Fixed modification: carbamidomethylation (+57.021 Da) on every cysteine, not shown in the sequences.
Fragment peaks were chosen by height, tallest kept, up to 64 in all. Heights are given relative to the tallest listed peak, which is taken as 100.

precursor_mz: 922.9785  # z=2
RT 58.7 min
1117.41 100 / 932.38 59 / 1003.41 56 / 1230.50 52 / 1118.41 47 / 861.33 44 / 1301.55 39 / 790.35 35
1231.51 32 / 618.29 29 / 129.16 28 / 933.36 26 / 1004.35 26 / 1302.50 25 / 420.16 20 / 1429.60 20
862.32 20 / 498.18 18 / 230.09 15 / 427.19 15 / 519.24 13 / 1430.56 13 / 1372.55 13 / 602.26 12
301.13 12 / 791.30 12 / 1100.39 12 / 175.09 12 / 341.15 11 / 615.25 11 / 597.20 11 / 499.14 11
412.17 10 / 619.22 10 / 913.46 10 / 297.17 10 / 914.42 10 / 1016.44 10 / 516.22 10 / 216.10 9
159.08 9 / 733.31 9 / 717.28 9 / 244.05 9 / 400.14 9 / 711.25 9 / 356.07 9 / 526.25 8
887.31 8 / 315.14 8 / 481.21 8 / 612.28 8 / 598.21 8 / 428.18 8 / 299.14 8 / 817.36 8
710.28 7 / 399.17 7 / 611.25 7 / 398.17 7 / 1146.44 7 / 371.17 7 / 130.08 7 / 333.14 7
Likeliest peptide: VSQTGAALNAAAGDVVSASR
Certainty: 99%
Bonds covered: 15 of 19
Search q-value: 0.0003
Organism: Exaiptasia diaphana
Stretches of unproven order: V1-T4, A18-S19
Assignments: 159.08 a2, 175.09 y1, 244.05 y2-H2O, 297.17 b3-H2O, 333.14 y3, 398.17 b4-H2O, 399.17 b4-NH3, 420.16 y4, 516.22 a6, 519.24 y5, 526.25 b6-H2O, 597.20 b7-H2O, 615.25 b7, 618.29 y6, 619.22 y6 iso1, 710.28 b8-H2O, 711.25 b8-NH3, 733.31 y7, 790.35 y8, 791.30 y8 iso1, 861.33 y9, 862.32 y9 iso1, 913.46 b10, 932.38 y10, 933.36 y10 iso1, 1003.41 y11, 1004.35 y11 iso1, 1100.39 y12-NH3, 1117.41 y12, 1118.41 y12 iso1, 1230.50 y13, 1231.51 y13 iso1, 1301.55 y14, 1302.50 y14 iso1, 1372.55 y15, 1429.60 y16, 1430.56 y16 iso1

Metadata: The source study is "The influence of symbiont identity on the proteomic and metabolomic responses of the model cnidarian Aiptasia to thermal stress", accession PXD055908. Sample species: Exaiptasia diaphana. Experimental condition: material: host tissue fraction (symbionts removed). Protein digestion was performed with trypsin. Measured on Orbitrap Fusion Lumos (HCD). Fragment tolerance: 0.5 m/z.